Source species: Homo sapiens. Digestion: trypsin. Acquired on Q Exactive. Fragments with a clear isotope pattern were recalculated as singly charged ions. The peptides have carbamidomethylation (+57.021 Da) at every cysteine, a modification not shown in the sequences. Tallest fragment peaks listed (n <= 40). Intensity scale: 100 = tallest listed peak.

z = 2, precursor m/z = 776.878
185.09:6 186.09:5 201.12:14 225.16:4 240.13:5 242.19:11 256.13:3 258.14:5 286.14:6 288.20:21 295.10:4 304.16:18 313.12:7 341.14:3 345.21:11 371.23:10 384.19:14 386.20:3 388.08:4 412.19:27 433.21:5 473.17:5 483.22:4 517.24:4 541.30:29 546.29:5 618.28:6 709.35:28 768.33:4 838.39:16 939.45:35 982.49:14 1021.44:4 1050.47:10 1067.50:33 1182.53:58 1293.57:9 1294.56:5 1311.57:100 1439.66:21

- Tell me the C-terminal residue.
  Arginine (R)

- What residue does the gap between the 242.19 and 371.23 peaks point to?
  The two peaks differ by 129.04; this matches glutamate (E), residue mass 129.04.

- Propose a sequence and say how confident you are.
  - LKEDQTEYLEER [99%]

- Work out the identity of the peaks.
  1311.57 -> y10, 1182.53 -> y9, 939.45 -> y7, 1067.50 -> y8, 709.35 -> y5, 1439.66 -> y11, 304.16 -> y2, 838.39 -> y6, 242.19 -> b2, 371.23 -> b3, 1050.47 -> y8-NH3, 1293.57 -> y10-H2O, 433.21 -> y3, 240.13 -> KE-H2O internal, 546.29 -> y4, 1294.56 -> y10-NH3, 258.14 -> KE internal, 225.16 -> b2-NH3

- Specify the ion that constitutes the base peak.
  That's y10 at m/z 1311.57, in other words the last 10 residues (EDQTEYLEER), charge 1+.